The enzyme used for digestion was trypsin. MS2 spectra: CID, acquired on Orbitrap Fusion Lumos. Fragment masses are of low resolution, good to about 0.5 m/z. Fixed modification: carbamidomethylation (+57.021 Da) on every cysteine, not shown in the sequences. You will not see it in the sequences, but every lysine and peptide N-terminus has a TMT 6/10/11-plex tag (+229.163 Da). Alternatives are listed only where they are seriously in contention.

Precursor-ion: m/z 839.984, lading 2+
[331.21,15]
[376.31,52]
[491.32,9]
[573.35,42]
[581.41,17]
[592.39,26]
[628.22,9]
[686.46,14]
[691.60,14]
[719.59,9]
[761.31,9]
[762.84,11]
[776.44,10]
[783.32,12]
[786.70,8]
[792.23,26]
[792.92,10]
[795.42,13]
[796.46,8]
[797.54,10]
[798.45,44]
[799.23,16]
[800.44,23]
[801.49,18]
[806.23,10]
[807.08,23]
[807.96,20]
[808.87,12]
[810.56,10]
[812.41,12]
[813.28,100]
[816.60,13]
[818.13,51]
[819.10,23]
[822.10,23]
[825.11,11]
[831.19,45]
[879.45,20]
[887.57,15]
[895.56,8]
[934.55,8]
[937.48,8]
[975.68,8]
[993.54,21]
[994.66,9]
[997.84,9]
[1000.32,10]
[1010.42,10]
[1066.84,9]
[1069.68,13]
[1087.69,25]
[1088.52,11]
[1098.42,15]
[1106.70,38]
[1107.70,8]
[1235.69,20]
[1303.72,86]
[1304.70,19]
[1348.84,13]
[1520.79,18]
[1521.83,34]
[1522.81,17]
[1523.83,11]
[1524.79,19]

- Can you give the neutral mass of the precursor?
  1677.953 Da, obtained as 2 × (m/z − 1.00728).

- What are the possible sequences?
  - TIELNSTVTDK | 0.99

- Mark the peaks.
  [(376.31, "y1"), (491.32, "y2"), (592.39, "y3"), (879.45, "y6"), (993.54, "y7"), (1106.70, "y8"), (1235.69, "y9"), (1348.84, "y10"), (331.21, "b1"), (573.35, "b3"), (686.46, "b4"), (800.44, "b5"), (887.57, "b6"), (1087.69, "b8"), (1303.72, "b10"), (975.68, "y7-H2O"), (1069.68, "b8-H2O"), (831.19, "precursor-H2O²⁺"), (994.66, "y7 iso1"), (1088.52, "b8 iso1"), (1107.70, "y8 iso1"), (1304.70, "b10 iso1")]